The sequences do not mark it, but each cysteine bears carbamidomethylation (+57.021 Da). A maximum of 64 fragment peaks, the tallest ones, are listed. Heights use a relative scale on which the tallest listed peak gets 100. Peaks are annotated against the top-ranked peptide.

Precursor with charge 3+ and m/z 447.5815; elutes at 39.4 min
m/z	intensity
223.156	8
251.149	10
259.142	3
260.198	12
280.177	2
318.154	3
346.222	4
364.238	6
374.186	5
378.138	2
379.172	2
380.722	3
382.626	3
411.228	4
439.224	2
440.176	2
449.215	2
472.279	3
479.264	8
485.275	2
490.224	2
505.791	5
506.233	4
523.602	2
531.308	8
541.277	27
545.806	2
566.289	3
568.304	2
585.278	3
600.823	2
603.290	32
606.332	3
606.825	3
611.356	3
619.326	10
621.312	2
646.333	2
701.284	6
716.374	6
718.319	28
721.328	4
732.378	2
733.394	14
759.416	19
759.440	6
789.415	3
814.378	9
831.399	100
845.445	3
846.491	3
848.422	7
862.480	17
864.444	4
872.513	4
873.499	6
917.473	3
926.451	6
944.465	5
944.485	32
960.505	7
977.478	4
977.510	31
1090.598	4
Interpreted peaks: {"a(2)": 223.156, "b(2)": 251.149, "y(2)": 260.198, "b(3)-H2O": 346.222, "b(3)": 364.238, "y(4)": 472.279, "b(4)": 479.264, "b(9)²⁺": 541.277, "y(9)²⁺": 545.806, "b(5)": 566.289, "y(5)-NH3": 611.356, "y(7)-NH3": 845.445, "y(7)": 862.480, "y(8)": 977.510, "y(9)": 1090.598}
Interpretation: HIIDSFRPDIK
P(correct): 99%
Chemical formula: C61H97N17O17
Precursor error: -1.6 ppm
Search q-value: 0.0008
Order taken from the database: H1-I2, F6-R7, P8-D9, I10-K11

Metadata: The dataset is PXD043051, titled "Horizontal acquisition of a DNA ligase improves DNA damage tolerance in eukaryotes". The material is from Adineta vaga. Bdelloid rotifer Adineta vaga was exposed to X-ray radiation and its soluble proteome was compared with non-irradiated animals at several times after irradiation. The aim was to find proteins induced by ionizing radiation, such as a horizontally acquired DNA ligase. Enzyme: trypsin. Acquisition instrument: timsTOF Pro.